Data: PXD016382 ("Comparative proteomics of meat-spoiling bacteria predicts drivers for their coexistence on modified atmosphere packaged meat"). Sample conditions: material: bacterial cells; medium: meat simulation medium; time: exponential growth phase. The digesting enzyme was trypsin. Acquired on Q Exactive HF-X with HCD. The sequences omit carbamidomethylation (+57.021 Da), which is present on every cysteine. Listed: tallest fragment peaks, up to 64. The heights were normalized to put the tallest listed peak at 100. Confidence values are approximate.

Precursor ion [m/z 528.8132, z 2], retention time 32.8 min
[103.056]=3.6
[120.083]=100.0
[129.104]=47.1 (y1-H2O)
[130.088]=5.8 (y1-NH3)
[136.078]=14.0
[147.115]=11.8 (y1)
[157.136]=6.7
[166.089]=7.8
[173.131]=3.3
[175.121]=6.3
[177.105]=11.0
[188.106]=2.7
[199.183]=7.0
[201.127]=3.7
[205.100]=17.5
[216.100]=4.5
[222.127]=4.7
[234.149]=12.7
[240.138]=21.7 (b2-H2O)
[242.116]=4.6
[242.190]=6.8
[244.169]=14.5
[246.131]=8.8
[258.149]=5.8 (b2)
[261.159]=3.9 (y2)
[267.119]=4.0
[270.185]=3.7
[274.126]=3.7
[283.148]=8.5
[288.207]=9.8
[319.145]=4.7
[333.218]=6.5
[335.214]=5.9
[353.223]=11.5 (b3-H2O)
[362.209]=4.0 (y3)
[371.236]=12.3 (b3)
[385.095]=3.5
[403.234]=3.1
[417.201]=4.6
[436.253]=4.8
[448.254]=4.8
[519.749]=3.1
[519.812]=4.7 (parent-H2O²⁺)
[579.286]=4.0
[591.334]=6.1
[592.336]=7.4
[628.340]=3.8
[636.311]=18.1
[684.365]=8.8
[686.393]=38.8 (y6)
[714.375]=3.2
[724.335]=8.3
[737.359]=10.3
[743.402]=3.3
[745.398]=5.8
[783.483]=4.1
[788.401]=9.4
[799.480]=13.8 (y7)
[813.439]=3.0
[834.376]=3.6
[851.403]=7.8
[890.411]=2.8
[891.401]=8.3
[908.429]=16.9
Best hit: EKLPNLTNK
How sure: secure
Alternatives: -
Monoisotopic mass: 1055.5975 Da
Share of listed intensity explained: 29%
Further peaks fit a co-eluting peptide: FGNTGMDVSK (2+), giving b2 205.100, y2 234.149, b3 319.145, y3 333.218, y5 579.286, y6 636.311, y7 737.359, y8 851.403, y9 908.429